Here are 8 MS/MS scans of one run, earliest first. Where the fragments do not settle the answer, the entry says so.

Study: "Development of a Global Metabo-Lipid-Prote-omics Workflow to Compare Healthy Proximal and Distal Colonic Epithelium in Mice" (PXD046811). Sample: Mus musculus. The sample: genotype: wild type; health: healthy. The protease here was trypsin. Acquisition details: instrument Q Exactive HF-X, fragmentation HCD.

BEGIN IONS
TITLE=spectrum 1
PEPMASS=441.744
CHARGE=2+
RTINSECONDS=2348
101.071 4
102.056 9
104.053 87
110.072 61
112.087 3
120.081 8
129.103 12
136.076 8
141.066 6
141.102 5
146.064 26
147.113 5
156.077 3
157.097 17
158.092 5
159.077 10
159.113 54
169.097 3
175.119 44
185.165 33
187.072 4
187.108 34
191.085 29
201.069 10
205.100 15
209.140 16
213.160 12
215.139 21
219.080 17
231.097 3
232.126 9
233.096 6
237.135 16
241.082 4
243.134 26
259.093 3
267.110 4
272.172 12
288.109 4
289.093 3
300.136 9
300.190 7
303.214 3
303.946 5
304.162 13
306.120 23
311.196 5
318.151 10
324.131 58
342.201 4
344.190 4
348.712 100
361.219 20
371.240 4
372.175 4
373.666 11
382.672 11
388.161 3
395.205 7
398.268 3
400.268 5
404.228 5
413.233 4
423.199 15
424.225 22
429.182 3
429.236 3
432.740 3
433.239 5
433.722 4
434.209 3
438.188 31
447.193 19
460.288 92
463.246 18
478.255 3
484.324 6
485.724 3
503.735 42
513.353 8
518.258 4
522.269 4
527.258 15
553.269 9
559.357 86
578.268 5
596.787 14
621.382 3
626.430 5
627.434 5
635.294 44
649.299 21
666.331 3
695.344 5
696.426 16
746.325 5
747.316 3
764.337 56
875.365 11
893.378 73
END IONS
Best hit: GEHVVSVR - high
Backbone bonds with an ion: 6 of 7; Source protein: Filamin-C (Flnc, Q8VHX6); Position in protein: 2012-2019; Protein's organism: Mus musculus
Peak assignments: 175.119 (y1) | 361.219 (y3) | 460.288 (y4) | 559.357 (y5) | 348.712 (y6^2) | 413.233 (y7^2) | 187.072 (b2) | 324.131 (b3) | 423.199 (b4) | 522.269 (b5) | 158.092 (y1-NH3) | 344.190 (y3-NH3) | 404.228 (y7-H2O^2) | 306.120 (b3-H2O) | 159.077 (a2) | 395.205 (a4) | 432.740 (precursor-H2O^2) | 102.056 (imm(E)) | 110.072 (imm(H)) | 112.087 (imm(R-NH3))

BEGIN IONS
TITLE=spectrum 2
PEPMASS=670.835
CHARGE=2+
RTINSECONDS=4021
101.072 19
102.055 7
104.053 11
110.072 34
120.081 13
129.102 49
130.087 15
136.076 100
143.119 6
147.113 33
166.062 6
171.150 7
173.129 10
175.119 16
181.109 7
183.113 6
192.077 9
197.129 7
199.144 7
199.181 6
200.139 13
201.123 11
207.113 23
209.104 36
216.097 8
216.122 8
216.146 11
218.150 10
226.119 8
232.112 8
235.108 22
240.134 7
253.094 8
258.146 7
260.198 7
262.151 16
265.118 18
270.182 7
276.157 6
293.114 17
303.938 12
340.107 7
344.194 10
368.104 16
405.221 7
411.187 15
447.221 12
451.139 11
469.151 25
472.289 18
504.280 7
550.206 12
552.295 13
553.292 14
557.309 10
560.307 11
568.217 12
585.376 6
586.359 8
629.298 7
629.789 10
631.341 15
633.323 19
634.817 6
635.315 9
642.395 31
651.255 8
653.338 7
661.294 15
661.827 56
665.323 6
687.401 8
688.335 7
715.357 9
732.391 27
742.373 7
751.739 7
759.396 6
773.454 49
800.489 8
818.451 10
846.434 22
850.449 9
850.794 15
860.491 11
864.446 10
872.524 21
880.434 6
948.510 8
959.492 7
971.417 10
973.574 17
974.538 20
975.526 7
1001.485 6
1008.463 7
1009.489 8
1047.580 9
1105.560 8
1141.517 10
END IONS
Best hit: C[+39.9949]SHTVTSLPLSR - medium
Peak assignments: 175.119 (y1) | 262.151 (y2) | 472.289 (y4) | 585.376 (y5) | 773.454 (y7) | 872.524 (y8) | 973.574 (y9) | 368.104 (b3) | 469.151 (b4) | 568.217 (b5) | 451.139 (b4-H2O) | 550.206 (b5-H2O) | 651.255 (b6-H2O) | 340.107 (a3) | 661.827 (precursor-H2O^2) | 110.072 (imm(H))

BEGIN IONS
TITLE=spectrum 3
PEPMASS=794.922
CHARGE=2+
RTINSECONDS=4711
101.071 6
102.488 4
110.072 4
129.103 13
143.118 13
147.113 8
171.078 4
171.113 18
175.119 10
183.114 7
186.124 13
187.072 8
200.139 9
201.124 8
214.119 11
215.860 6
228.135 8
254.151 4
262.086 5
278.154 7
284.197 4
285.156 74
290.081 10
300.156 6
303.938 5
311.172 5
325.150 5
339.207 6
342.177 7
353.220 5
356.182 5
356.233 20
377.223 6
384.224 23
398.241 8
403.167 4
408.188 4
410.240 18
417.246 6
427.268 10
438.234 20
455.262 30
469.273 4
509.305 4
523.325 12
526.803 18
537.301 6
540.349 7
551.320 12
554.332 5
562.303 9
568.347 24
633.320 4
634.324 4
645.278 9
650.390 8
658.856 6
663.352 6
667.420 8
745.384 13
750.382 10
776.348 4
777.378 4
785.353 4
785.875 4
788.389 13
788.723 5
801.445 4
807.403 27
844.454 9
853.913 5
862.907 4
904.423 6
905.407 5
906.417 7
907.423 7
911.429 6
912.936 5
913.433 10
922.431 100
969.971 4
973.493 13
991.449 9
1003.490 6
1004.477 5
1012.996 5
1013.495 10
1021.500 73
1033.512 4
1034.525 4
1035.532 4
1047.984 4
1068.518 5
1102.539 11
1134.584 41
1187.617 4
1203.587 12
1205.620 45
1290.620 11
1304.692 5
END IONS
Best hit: GLNVALVN[+0.9840]GSTGQVMK - high
Backbone bonds with an ion: 13 of 15; Source protein: Protein FAM3D (Fam3d, P97805); Position in protein: 99-114; Protein's organism: Mus musculus
Peak assignments: 147.113 (y1) | 278.154 (y2) | 377.223 (y3) | 562.303 (y5) | 663.352 (y6) | 750.382 (y7) | 807.403 (y8) | 922.431 (y9) | 1021.500 (y10) | 1134.584 (y11) | 1205.620 (y12) | 1304.692 (y13) | 171.113 (b2) | 285.156 (b3) | 384.224 (b4) | 455.262 (b5) | 568.347 (b6) | 667.420 (b7) | 129.103 (y1-H2O) | 904.423 (y9-H2O) | 905.407 (y9-NH3) | 1003.490 (y10-H2O) | 1004.477 (y10-NH3) | 1187.617 (y12-H2O) | 438.234 (b5-NH3) | 551.320 (b6-NH3) | 650.390 (b7-NH3) | 143.118 (a2) | 356.233 (a4) | 427.268 (a5) | 540.349 (a6) | 186.124 (NV-CO internal) | 200.139 (LN-CO internal) | 214.119 (NV internal) | 228.135 (LN internal) | 284.197 (VAL internal) | 398.241 (LNVA internal) | 101.071 (imm(Q))

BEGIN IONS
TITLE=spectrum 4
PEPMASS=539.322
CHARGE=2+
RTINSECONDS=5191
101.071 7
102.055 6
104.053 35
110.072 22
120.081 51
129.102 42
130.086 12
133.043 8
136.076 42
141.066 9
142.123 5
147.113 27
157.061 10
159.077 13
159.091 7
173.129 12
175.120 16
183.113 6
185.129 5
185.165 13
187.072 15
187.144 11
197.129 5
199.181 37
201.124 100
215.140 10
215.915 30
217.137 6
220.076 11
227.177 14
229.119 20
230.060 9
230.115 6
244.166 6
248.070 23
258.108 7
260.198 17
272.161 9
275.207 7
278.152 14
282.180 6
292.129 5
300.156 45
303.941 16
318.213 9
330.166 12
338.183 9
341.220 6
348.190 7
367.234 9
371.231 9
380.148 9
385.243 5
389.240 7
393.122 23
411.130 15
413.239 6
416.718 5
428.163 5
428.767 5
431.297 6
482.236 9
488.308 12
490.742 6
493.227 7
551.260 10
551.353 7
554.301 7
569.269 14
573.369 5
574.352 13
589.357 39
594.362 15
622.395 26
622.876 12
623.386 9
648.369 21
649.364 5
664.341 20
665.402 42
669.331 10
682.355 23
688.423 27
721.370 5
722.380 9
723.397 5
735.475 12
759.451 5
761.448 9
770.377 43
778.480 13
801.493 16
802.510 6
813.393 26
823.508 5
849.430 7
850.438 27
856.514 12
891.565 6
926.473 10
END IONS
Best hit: ADLIAYLK[+43.0058]K - fairly high
Backbone bonds with an ion: 7 of 8; Source protein: Cytochrome c, somatic (Cycs, P62897); Position in protein: 93-101; Protein's organism: Mus musculus
Peak assignments: 147.113 (y1) | 318.213 (y2) | 431.297 (y3) | 594.362 (y4) | 665.402 (y5) | 778.480 (y6) | 891.565 (y7) | 187.072 (b2) | 300.156 (b3) | 413.239 (b4) | 129.102 (y1-H2O) | 130.086 (y1-NH3) | 648.369 (y5-NH3) | 761.448 (y6-NH3) | 159.077 (a2) | 272.161 (a3) | 385.243 (a4) | 136.076 (imm(Y))

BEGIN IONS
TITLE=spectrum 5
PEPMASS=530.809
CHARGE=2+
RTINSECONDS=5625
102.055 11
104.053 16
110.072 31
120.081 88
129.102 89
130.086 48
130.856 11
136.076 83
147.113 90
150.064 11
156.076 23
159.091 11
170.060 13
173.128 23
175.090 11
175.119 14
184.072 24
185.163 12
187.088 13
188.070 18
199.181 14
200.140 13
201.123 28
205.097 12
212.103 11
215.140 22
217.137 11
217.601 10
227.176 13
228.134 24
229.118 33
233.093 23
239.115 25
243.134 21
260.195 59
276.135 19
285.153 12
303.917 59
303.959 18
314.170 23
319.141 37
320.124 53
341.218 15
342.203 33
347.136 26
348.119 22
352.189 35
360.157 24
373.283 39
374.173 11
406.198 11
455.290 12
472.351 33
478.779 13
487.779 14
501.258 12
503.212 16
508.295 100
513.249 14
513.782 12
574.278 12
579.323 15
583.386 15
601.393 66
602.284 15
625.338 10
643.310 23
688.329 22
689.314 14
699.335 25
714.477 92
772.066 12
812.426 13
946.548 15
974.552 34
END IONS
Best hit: NS[-18.0106]YLEVLLK - fairly high
Backbone bonds with an ion: 7 of 8; Source protein: Protein disulfide-isomerase A6 (Pdia6, Q922R8); Position in protein: 314-322; Protein's organism: Mus musculus
Peak assignments: 147.113 (y1) | 260.195 (y2) | 373.283 (y3) | 472.351 (y4) | 601.393 (y5) | 714.477 (y6) | 184.072 (b2) | 347.136 (b3) | 688.329 (b6) | 129.102 (y1-H2O) | 130.086 (y1-NH3) | 583.386 (y5-H2O) | 156.076 (a2) | 319.141 (a3) | 342.203 (LEV internal) | 406.198 (YLE internal) | 455.290 (LEVL internal) | 102.055 (imm(E)) | 136.076 (imm(Y))

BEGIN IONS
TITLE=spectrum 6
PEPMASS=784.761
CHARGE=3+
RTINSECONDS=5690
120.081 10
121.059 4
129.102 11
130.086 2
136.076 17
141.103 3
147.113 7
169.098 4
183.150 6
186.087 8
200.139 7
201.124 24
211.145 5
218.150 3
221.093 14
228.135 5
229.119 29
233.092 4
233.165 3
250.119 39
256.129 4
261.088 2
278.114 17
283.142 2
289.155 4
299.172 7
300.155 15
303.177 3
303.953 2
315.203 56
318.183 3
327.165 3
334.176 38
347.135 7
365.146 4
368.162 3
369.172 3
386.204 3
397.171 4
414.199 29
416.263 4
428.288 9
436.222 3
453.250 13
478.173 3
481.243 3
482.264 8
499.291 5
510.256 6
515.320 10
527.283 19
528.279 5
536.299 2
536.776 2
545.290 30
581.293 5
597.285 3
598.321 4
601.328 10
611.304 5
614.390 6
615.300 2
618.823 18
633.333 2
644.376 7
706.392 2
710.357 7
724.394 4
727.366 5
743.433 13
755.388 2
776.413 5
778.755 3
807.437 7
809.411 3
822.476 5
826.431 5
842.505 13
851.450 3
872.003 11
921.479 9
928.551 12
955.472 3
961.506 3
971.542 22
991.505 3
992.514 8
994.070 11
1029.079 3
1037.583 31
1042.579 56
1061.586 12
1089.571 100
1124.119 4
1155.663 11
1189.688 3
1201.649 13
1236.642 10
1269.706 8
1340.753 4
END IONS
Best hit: NYSMIVNNLLKPISVESSSKK picked at isotope +1 - high
Backbone bonds with an ion: 10 of 20; Source protein: Calcyclin-binding protein (Cacybp, Q9CXW3); Position in protein: 125-145; Protein's organism: Mus musculus
Peak assignments: 147.113 (y1) | 536.299 (y5) | 851.450 (y8) | 1061.586 (y10) | 1189.688 (y11) | 822.476 (y15^2) | 872.003 (y16^2) | 928.551 (y17^2) | 994.070 (y18^2) | 1037.583 (y19^2) | 278.114 (b2) | 365.146 (b3) | 129.102 (y1-H2O) | 130.086 (y1-NH3) | 1029.079 (y19-NH3^2) | 261.088 (b2-NH3) | 347.135 (b3-H2O) | 478.173 (b4-H2O) | 250.119 (a2) | 778.755 (precursor-NH3^3) | 136.076 (imm(Y))

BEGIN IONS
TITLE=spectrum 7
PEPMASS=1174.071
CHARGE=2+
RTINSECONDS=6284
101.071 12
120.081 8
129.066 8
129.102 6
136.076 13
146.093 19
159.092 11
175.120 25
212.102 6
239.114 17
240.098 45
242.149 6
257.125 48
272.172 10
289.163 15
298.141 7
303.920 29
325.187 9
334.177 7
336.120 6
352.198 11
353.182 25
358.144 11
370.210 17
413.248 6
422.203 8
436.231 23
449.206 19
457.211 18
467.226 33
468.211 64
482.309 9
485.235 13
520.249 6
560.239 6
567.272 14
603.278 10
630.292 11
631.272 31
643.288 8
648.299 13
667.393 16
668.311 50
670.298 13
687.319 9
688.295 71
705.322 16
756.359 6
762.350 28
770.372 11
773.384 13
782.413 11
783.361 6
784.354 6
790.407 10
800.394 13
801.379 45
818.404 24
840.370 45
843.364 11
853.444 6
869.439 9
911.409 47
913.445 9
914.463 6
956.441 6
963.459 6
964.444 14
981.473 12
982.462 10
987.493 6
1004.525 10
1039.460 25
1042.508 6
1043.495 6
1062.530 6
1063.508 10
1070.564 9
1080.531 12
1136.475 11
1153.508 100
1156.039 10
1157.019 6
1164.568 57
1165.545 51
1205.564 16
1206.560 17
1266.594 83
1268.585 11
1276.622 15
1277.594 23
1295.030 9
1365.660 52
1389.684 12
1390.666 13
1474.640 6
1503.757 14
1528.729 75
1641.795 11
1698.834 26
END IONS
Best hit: QQLDYGIYVINQAGDTMFNR picked at isotope +1 - high
Backbone bonds with an ion: 17 of 19; Source protein: Beta-1,4-galactosyltransferase 1 (B4galt1, P15535); Position in protein: 206-225; Protein's organism: Mus musculus
Peak assignments: 175.120 (y1) | 289.163 (y2) | 436.231 (y3) | 567.272 (y4) | 668.311 (y5) | 840.370 (y7) | 911.409 (y8) | 1039.460 (y9) | 1153.508 (y10) | 1266.594 (y11) | 1365.660 (y12) | 1528.729 (y13) | 1641.795 (y14) | 1698.834 (y15) | 257.125 (b2) | 370.210 (b3) | 485.235 (b4) | 648.299 (b5) | 705.322 (b6) | 818.404 (b7) | 981.473 (b8) | 1080.531 (b9) | 1136.475 (y10-NH3) | 756.359 (y13-NH3^2) | 239.114 (b2-H2O) | 240.098 (b2-NH3) | 352.198 (b3-H2O) | 353.182 (b3-NH3) | 467.226 (b4-H2O) | 468.211 (b4-NH3) | 630.292 (b5-H2O) | 631.272 (b5-NH3) | 687.319 (b6-H2O) | 688.295 (b6-NH3) | 800.394 (b7-H2O) | 801.379 (b7-NH3) | 963.459 (b8-H2O) | 964.444 (b8-NH3) | 1062.530 (b9-H2O) | 1063.508 (b9-NH3) | 101.071 (a1) | 790.407 (a7) | 1164.568 (precursor-H2O^2) | 129.066 (AG internal) | 242.149 (QL internal) | 334.177 (YGI internal) | 336.120 (DYG internal) | 449.206 (LDYG internal) | 120.081 (imm(F)) | 136.076 (imm(Y))

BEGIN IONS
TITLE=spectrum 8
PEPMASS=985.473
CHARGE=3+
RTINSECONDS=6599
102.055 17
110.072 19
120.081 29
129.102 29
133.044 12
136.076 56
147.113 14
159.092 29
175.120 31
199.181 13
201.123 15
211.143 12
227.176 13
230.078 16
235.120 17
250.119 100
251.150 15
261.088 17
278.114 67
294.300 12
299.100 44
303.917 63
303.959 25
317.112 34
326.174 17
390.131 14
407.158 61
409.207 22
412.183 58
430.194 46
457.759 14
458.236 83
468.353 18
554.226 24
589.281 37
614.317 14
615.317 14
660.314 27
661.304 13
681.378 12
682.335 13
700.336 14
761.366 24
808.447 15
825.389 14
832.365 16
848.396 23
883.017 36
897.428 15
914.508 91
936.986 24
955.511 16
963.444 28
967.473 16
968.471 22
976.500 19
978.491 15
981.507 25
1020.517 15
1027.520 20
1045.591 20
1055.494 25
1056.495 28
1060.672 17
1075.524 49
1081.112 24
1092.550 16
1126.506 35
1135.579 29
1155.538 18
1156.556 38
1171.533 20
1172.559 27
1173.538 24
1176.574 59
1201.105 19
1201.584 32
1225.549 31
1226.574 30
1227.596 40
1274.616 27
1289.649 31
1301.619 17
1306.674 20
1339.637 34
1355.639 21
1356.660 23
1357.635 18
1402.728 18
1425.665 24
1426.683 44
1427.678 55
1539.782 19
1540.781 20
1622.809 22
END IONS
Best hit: NYEFMWNPHLGYILTC[+57.0215]PSN[+0.9840]LGTGLR - low
Peak assignments: 175.120 (y1) | 1075.524 (y10) | 1176.574 (y11) | 1289.649 (y12) | 1402.728 (y13) | 1622.809 (y15) | 936.986 (y17^2) | 1135.579 (y20^2) | 1201.105 (y21^2) | 1274.616 (y22^2) | 278.114 (b2) | 407.158 (b3) | 554.226 (b4) | 1226.574 (b20^2) | 976.500 (y18-H2O^2) | 261.088 (b2-NH3) | 390.131 (b3-NH3) | 250.119 (a2) | 681.378 (PHLGYI internal) | 102.055 (imm(E)) | 110.072 (imm(H)) | 120.081 (imm(F)) | 133.044 (imm(C(cam))) | 136.076 (imm(Y)) | 159.092 (imm(W))